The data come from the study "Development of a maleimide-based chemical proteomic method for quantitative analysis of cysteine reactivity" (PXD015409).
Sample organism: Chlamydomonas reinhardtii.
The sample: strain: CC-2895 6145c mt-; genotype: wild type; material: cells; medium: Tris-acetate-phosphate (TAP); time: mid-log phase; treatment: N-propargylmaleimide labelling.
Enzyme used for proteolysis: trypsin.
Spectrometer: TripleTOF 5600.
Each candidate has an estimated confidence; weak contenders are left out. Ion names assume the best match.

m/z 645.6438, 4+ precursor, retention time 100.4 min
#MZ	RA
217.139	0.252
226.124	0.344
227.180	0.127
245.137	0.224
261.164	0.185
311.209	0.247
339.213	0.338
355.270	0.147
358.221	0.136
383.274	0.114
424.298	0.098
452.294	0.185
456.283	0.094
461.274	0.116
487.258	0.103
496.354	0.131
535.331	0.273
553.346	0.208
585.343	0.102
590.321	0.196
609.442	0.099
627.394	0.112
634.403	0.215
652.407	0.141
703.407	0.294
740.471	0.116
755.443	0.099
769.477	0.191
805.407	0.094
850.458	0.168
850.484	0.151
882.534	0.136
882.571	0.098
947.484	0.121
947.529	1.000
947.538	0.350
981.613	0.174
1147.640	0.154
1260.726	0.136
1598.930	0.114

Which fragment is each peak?
mz,ion
461.274,y4
590.321,y5
703.407,y6
850.458,y7
947.529,y8
1147.640,y10
1260.726,y11
1598.930,y15
227.180,b2
383.274,b4
496.354,b5
609.442,b6
740.471,b7
882.534,b9
981.613,b10
355.270,a4
358.221,internal LLM
487.258,internal PFIE

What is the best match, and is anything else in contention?
LLGVLLMAAVPAGLITVPFIESINK
Assignment confidence: almost certain, 99%

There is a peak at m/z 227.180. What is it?
m/z 227.180 is due to b2, that is, the first 2 residues (LL), charge 1+.

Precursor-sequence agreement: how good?
The mass error is +11.2 ppm, as the calculated m/z is 645.6366.

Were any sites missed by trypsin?
No missed sites.